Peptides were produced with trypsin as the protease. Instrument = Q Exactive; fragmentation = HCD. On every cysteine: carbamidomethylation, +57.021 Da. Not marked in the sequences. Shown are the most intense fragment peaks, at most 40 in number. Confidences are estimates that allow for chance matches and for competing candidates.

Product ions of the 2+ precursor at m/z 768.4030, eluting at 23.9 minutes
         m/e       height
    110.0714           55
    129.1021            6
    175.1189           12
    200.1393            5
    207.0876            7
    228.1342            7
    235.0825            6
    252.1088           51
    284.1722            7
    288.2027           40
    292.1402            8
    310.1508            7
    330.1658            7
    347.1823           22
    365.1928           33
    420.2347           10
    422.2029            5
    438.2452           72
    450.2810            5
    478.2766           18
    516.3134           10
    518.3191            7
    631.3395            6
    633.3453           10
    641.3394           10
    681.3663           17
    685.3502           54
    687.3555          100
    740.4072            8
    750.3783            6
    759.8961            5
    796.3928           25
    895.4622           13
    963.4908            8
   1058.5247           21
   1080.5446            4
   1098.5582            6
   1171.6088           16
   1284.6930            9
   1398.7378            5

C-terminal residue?
Lysine, written K.

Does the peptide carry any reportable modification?
Yes. Reportable: deamidation on N7.

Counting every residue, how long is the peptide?
The peptide is 14 residues long.

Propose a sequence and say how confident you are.
1. HNIIYVN[Deamidated]GSVPGHK: 99%

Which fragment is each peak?
110.0714 is Imm-H, 129.1021 is y1-H2O, 200.1393 is int(NI-CO), 228.1342 is int(NI), 235.0825 is b2-NH3, 252.1088 is b2, 284.1722 is y2, 292.1402 is int(PGH), 347.1823 is b3-H2O, 365.1928 is b3, 420.2347 is y4-H2O, 438.2452 is y4, 450.2810 is a4, 478.2766 is b4, 641.3394 is b5, 681.3663 is y7, 740.4072 is b6, 796.3928 is y8, 895.4622 is y9, 1058.5247 is y10, 1080.5446 is b10-H2O, 1098.5582 is b10, 1171.6088 is y11, 1284.6930 is y12, 1398.7378 is y13

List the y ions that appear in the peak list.
y2, y4, y7, y8, y9, y10, y11, y12 and y13.

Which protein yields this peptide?
Large ribosomal subunit protein uL3m (MRPL3, P09001), residues 280 to 293.